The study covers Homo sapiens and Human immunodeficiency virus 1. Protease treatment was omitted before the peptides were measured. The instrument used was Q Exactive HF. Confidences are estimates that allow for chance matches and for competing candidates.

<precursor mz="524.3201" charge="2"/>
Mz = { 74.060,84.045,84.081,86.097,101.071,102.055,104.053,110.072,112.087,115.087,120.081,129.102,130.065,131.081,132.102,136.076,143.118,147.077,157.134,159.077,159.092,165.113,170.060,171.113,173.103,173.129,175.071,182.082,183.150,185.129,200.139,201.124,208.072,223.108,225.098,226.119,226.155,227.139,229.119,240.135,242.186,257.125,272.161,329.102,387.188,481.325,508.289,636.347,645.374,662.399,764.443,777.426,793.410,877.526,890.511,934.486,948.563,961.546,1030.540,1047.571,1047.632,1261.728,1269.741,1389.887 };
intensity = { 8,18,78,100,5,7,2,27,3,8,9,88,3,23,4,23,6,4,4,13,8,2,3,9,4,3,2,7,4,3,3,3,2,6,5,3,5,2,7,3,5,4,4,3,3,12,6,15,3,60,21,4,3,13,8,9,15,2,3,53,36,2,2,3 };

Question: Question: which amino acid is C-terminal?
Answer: V, that is, valine.

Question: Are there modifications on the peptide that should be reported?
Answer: No modifications to list.

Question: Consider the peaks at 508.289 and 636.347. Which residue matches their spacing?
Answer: The residue matching the gap of 128.058 is glutamine (Q), residue mass 128.059.

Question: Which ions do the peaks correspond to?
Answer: y4 = 508.289, y5 +Q = 636.347, y6 +K = 764.443, y7 +I = 877.526, y8 +A = 948.563, b2 +VA = 171.113, a2 = 143.118, precursor = 1047.632, immonium Q-NH3 = 84.045, immonium K-NH3 = 84.081, immonium L/I = 86.097, immonium Q = 101.071, immonium R-NH3 = 112.087, immonium F = 120.081

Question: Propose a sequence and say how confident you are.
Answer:
- VAIKQFRSV (99%)
Likely interfering peptide: SAIDPRVKY (2+), giving b2 = 159.077, y1 = 182.082, b3 = 272.161, b4 = 387.188, y5 = 662.399, y6 = 777.426, y7 = 890.511, y8 = 961.546